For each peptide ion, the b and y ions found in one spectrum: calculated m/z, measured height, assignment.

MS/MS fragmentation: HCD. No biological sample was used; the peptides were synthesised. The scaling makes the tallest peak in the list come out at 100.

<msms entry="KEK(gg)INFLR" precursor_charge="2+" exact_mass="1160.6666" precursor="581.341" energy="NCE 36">
<x>175.119 258.145 288.203 364.208 435.271 500.283 549.314 613.367 662.398 874.478 904.536 1033.579</x>
<intensity>46 10 9 4 11 9 46 9 61 4 78 100</intensity>
<ion>"y1" "b2" "y2" "b5^2" "y3" "b3" "y4" "b4" "y5" "b6" "y6" "y7"</ion>
</msms>

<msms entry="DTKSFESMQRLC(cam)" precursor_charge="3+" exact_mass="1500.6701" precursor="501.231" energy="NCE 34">
<x>179.048 217.082 288.650 292.133 345.177 354.170 354.664 397.686 398.180 432.209 448.234 576.292 579.277 605.780 643.305 662.322 707.333 708.320 794.365 795.352</x>
<intensity>49 11 1 7 4 5 4 2 3 8 27 100 14 6 3 2 22 14 23 15</intensity>
<ion>"y1" "b2" "y4^2" "y2" "b3" "y5^2" "b6^2" "y6^2" "b7^2" "b4" "y3" "y4" "b5" "b10^2" "y10^2" "b11^2" "y5" "b6" "y6" "b7"</ion>
</msms>

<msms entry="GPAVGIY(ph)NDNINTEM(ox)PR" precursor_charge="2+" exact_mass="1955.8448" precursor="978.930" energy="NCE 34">
<x>155.081 175.119 226.119 272.172 325.187 382.208 419.207 495.293 548.250 649.297 738.322 763.340 876.424 950.419 990.467 1105.494 1219.537 1462.567 1632.672</x>
<intensity>47 11 100 34 13 7 14 5 6 12 2 23 7 1 10 6 5 4 3</intensity>
<ion>"b2" "y1" "b3" "y2" "b4" "b5" "y3" "b6" "y4" "y5" "b7" "y6" "y7" "y16^2" "y8" "y9" "y10" "y11" "y13"</ion>
</msms>

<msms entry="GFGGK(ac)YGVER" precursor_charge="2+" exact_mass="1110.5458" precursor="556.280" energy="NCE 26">
<x>175.119 205.097 262.119 304.162 319.140 397.214 403.230 425.725 454.235 460.251 489.246 527.769 623.315 652.309 793.420 808.399 850.442 907.463 937.441</x>
<intensity>8 26 9 10 3 9 4 6 37 45 11 15 76 6 14 1 22 100 1</intensity>
<ion>"y1" "b2" "b3" "y2" "b4" "y6^2" "y3" "y7^2" "y8^2" "y4" "b5" "y9^2" "y5" "b6" "y6" "b8" "y7" "y8" "b9"</ion>
</msms>

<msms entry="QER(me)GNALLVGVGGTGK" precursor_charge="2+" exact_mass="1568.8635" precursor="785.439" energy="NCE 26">
<x>147.113 204.134 305.182 362.203 419.225 448.751 518.293 526.796 575.315 576.330 656.888 674.383 721.410 783.411 787.467 896.495 995.563 1052.585 1151.653 1208.675 1366.744</x>
<intensity>6 20 9 29 86 7 23 18 100 8 18 39 6 26 25 38 87 22 49 10 12</intensity>
<ion>"y1" "y2" "y3" "y4" "y5" "b8^2" "y6" "b10^2" "y7" "b11^2" "y14^2" "y8" "y15^2" "b7" "y9" "b8" "b9" "b10" "b11" "b12" "b14"</ion>
</msms>

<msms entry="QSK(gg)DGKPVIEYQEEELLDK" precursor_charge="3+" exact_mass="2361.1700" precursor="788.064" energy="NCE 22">
<x>147.113 216.098 262.140 375.224 458.236 477.754 488.308 502.251 573.263 583.782 598.817 617.350 630.284 680.349 704.846 744.378 746.393 758.379 802.906 808.899 875.436 895.465 952.978 994.484 1003.494 1051.026 1074.047 1117.563 1166.558 1295.600 1408.684</x>
<intensity>21 15 29 28 14 9 17 18 8 42 22 15 9 35 16 100 45 11 54 11 86 34 44 11 83 13 25 37 76 63 20</intensity>
<ion>"y1" "b2" "y2" "y3" "b3" "b8^2" "y4" "y8^2" "b4" "y9^2" "b10^2" "y5" "b5" "b11^2" "y11^2" "b12^2" "y6" "b6" "y13^2" "b13^2" "y7" "y15^2" "y16^2" "b16^2" "y8" "b17^2" "y17^2" "y18^2" "y9" "y10" "y11"</ion>
</msms>

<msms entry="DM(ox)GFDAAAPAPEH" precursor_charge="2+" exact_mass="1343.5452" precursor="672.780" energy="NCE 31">
<x>156.077 263.070 285.119 320.091 382.172 453.209 467.159 550.262 582.186 621.299 653.224 692.336 724.261 763.373 795.298 878.400 1025.469 1082.490</x>
<intensity>29 40 4 35 100 11 7 88 6 34 5 20 6 16 4 28 6 27</intensity>
<ion>"y1" "b2" "y2" "b3" "y3" "y4" "b4" "y5" "b5" "y6" "b6" "y7" "b7" "y8" "b8" "y9" "y10" "y11"</ion>
</msms>

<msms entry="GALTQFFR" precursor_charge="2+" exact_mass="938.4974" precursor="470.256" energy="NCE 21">
<x>129.066 175.119 242.150 299.161 322.187 343.198 349.685 406.227 441.745 469.256 471.256 597.314 618.325 698.362 765.393 811.446</x>
<intensity>9 8 27 3 12 20 16 49 2 35 4 56 2 100 1 23</intensity>
<ion>"b2" "y1" "b3" "y4^2" "y2" "b4" "y5^2" "y6^2" "y7^2" "y3" "b5" "y4" "b6" "y5" "b7" "y6"</ion>
</msms>

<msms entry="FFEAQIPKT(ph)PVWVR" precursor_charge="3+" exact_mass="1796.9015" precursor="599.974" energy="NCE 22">
<x>175.119 274.187 295.144 328.698 424.187 460.267 495.224 531.778 588.320 623.282 652.350 656.388 687.868 736.366 752.390 825.924 1062.550</x>
<intensity>2 1 32 2 8 3 4 37 12 3 9 7 33 7 100 24 4</intensity>
<ion>"y1" "y2" "b2" "y5^2" "b3" "y3" "b4" "y8^2" "y9^2" "b5" "y10^2" "y5" "y11^2" "b6" "y12^2" "y13^2" "y8"</ion>
</msms>

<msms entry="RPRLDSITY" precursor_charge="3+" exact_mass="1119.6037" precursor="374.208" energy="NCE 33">
<x>182.081 205.635 254.161 283.129 319.690 363.206 419.748 470.272 638.373 725.405 838.489</x>
<intensity>45 2 1 6 100 72 15 6 1 2 2</intensity>
<ion>"y1" "b3^2" "b2" "y2" "b5^2" "b6^2" "b7^2" "b8^2" "b5" "b6" "b7"</ion>
</msms>

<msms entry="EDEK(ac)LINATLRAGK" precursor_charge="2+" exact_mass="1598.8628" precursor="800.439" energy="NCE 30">
<x>147.113 204.134 245.077 275.171 374.119 431.272 528.830 544.225 544.357 613.883 645.404 657.309 678.404 716.441 735.917 770.393 830.484 943.568 955.473 1056.652 1226.758 1325.706 1396.743 1453.765</x>
<intensity>5 5 5 8 2 10 4 33 10 15 25 27 27 25 9 7 100 99 5 63 9 5 2 6</intensity>
<ion>"y1" "y2" "b2" "y3" "b3" "y4" "y10^2" "b4" "y5" "y11^2" "y6" "b5" "y12^2" "y7" "y13^2" "b6" "y8" "y9" "b8" "y10" "y11" "b11" "b12" "b13"</ion>
</msms>

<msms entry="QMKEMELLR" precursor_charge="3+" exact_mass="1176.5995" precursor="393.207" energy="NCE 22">
<x>175.119 201.147 288.203 388.201 401.287 459.758 525.278 530.330 661.370 790.413</x>
<intensity>21 7 66 7 100 28 17 55 10 10</intensity>
<ion>"y1" "y3^2" "y2" "b3" "y3" "y7^2" "y8^2" "y4" "y5" "y6"</ion>
</msms>

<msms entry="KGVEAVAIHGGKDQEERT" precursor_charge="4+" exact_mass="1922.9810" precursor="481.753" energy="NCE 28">
<x>120.066 186.124 276.167 285.192 292.674 328.192 331.659 386.183 389.172 405.209 414.235 421.567 423.878 447.557 453.264 480.579 485.272 504.258 507.267 510.241 534.252 547.273 574.333 578.771 580.295 584.340 599.303 631.846 635.313 655.377 662.310 670.831 720.365 755.884 768.461 777.337 820.405 962.454 1019.475 1156.534</x>
<intensity>1 3 3 2 1 3 2 83 1 11 2 3 13 11 10 5 14 9 1 77 11 14 2 100 8 13 38 2 16 31 7 26 15 22 20 5 25 2 4 2</intensity>
<ion>"y1" "b2" "y2" "b3" "b6^2" "b7^2" "y5^2" "y10^3" "y6^2" "y3" "b4" "b13^3" "y11^3" "y12^3" "b9^2" "y13^3" "b5" "y14^3" "b15^3" "y9^2" "y4" "y15^3" "b12^2" "y10^2" "y16^3" "b6" "y17^3" "b13^2" "y11^2" "b7" "y5" "y12^2" "y13^2" "y14^2" "b8" "y6" "y15^2" "y8" "y9" "y10"</ion>
</msms>

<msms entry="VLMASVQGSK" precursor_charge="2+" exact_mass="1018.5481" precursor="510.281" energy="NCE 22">
<x>147.113 213.160 291.166 344.200 404.205 415.237 419.225 460.747 502.269 518.293 605.325 676.362 729.396 807.403 920.487</x>
<intensity>3 59 3 9 21 4 3 7 2 3 17 32 1 100 8</intensity>
<ion>"y1" "b2" "y3" "b3" "y8^2" "b4" "y4" "y9^2" "b5" "y5" "y6" "y7" "b7" "y8" "y9"</ion>
</msms>